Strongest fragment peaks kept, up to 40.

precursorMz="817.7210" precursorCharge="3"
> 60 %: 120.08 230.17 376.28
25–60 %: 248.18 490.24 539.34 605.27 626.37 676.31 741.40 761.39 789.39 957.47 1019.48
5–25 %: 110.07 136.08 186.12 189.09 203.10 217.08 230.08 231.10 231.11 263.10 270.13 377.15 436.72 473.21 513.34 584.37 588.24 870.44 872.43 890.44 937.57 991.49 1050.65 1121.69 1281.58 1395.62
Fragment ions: 376.28 y1, 539.34 y2, 626.37 y3, 741.40 y4, 870.44 y5, 957.47 y6, 490.24 b4, 605.27 b5, 676.31 b6, 789.39 b7, 890.44 b8, 1019.48 b9, 1281.58 b11, 1395.62 b12, 473.21 b4-NH3, 588.24 b5-NH3, 872.43 b8-H2O, 436.72 b8-H2O 2+, 761.39 a7, 991.49 a9, 189.09 int SE-CO, 203.10 int TE-CO, 217.08 int SE, 230.08 int DN, 231.10 int TE, 263.10 int FD, 377.15 int FDN, 120.08 imm. F, 136.08 imm. Y, 230.17 intact tag
Peptide: RAFDDAITEFDNVSEDSYK(tmt) (prob. 0.99)
Chemical formula: C104[13C]4H160N25[15N]O39 | Theoretical neutral mass: 2450.1441 Da | Mass error: -1.2 ppm | Explained intensity: 87% | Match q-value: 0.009 | From protein: 14-3-3 protein I (14-3-3I, C0H4V6) | Location: 209-227 | Species: Plasmodium falciparum | Order taken from the database: R1-D4, F10-D11

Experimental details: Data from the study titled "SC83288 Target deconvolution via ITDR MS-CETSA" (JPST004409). Organism(s): Plasmodium falciparum. Sample conditions: run type: fraction series; material: live cells; treatment: SC83288 dose series and vehicle (DMSO); thermal challenge temperature: 37 °C; TMT channels: 10-point SC83288 concentration range and DMSO; fraction: 8. Proteins were subjected to digestion with trypsin. Spectra were recorded on Q Exactive using HCD fragmentation.